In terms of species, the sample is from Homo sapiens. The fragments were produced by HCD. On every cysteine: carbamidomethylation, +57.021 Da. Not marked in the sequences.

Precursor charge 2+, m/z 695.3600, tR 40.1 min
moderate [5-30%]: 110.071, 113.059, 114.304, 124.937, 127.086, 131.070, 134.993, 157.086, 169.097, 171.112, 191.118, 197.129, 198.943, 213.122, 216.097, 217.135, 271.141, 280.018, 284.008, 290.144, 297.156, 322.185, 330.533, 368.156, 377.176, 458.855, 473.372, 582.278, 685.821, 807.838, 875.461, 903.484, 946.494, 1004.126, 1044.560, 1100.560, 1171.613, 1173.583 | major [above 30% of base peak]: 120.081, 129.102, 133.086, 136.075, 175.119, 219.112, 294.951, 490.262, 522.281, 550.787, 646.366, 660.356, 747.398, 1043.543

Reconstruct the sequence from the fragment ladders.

The precursor sits at m/z 695.3600 with charge 2+, so the neutral mass is 1388.705 Da.

The y series is read from the C-terminus and starts from water plus a proton (19.018):
y1 175.119: +156.101 = R
y3 377.176: +202.057 = perhaps D + S (order unknown)
y4 490.262: +113.086 = L/I
y6 660.356: +170.094 = perhaps A + V, or G + L/I (order unknown)
y7 747.398: +87.042 = S
y8 875.461: +128.063 = Q
y9 946.494: +71.033 = A
y10 1043.543: +97.049 = P
y? 1171.613: +128.070 = perhaps Q, or A + G (order unknown)
Going from the last y ion to the whole peptide (MH+): 218.10 = perhaps A + F (order unknown)

The b series goes from the N-terminus, and its starting value is a proton (1.007):
b2 219.112: +218.105 = perhaps A + F (order unknown)
b3 290.144: +71.032 = A
b? 1100.560: +810.416 = a gap of unknown composition
From the final b ion to the whole peptide (MH+ minus water): 271.14 = perhaps D + R (order unknown)

Across the two ladders, b 290.144 to the complement of y 1043.543: 57.03 = G
Across the two ladders, b 1100.560 to the complement of y 377.176: 87.02 = S
Across the two ladders, b 1100.560 to the complement of y 175.119: 115.04 = D

These steps get as far as <gap 218.105>AGPAQS<gap 170.094>LSDR, leaving the gaps open. Mass does not tell L from I, so L stands for either.

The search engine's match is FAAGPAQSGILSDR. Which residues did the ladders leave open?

218.105 Da is FA, whose residues add up to 218.106.
170.094 Da is GI, whose residues add up to 170.106.
The peptide's calculated mass is 1388.705 Da.

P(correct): 99%
Peak assignments: Imm-F = 120.081; internal PA = 169.097; internal GI = 171.112; y1 = 175.119; a2 = 191.118; internal QS = 216.097; b2 = 219.112; b3 = 290.144; internal PAQ = 297.156; y3 = 377.176; y4 = 490.262; y10^2+ = 522.281; y11^2+ = 550.787; y6 = 660.356; y7 = 747.398; y8 = 875.461; y9 = 946.494; y10 = 1043.543; b12 = 1100.560; y12 = 1171.613